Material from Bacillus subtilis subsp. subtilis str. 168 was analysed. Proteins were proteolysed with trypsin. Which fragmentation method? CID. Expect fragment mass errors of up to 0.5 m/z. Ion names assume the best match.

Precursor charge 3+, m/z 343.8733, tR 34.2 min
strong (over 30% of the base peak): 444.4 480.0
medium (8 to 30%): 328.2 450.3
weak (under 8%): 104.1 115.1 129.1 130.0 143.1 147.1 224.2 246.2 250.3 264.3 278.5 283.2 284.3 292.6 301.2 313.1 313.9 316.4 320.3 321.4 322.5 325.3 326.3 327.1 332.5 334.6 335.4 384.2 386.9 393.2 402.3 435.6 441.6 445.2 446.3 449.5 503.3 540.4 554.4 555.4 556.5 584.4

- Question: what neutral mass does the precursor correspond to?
  The calculation (m/z − 1.00728) × 3 returns 1028.598 Da.

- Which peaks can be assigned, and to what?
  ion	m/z
y5	503.3
y7(2+)	386.9
y8(2+)	444.4
y9(2+)	480.0
b2	143.1
a2	115.1

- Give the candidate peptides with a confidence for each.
  1) AADRLGVSIK [0.99]

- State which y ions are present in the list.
  y5, y7, y8 and y9.